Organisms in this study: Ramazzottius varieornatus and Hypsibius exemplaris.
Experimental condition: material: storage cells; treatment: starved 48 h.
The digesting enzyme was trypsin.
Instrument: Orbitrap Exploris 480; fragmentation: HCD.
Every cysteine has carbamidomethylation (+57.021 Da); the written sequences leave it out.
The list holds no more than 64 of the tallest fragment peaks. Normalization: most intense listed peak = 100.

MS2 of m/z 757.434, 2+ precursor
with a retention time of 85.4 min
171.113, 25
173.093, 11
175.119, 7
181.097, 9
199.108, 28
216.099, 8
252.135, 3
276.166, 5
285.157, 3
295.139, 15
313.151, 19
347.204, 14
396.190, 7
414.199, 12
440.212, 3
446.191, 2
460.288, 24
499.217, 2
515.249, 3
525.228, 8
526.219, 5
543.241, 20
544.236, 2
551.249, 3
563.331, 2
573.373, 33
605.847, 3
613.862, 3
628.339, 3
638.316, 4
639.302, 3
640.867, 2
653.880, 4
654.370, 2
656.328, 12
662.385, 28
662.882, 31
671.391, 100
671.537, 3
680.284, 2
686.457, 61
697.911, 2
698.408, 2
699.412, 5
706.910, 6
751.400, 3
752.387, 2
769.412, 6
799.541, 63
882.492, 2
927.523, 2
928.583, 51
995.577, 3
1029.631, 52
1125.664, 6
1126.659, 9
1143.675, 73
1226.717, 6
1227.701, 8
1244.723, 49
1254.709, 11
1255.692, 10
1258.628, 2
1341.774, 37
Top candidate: TAPTNTEIIILATR
Chance of being right: 0.99
Not ruled out: none
Formula: C66H116N18O22
Calculated mass: 1512.8512 Da
Share of listed intensity explained: 88%
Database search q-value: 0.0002
Protein: 40S ribosomal protein S3 (RvY_17548-1, A0A1D1W2T8)
Residues: 44-57
Organism: Ramazzottius varieornatus
Assignments:
internal PT-CO: 171.113
b2+: 173.093
y1+: 175.119
internal PT-H2O: 181.097
internal PT: 199.108
internal TN: 216.099
b3-H2O+: 252.135
y2+: 276.166
internal PTN-H2O: 295.139
internal PTN: 313.151
y3+: 347.204
internal PTNT: 414.199
internal TNTE: 446.191
y4+: 460.288
internal PTNTE: 543.241
y10-H2O++: 563.331
y5+: 573.373
y11-H2O++: 613.862
internal PTNTEI: 656.328
y12-H2O++: 662.385
y12-NH3++: 662.882
y12++: 671.391
y6+: 686.457
y13-H2O++: 697.911
y13-H2O++ isotope: 698.408
y13++: 706.910
y7+: 799.541
y8+: 928.583
y9+: 1029.631
y10-H2O+: 1125.664
y10+: 1143.675
y11-H2O+: 1226.717
y11-NH3+: 1227.701
y11+: 1244.723
y12+: 1341.774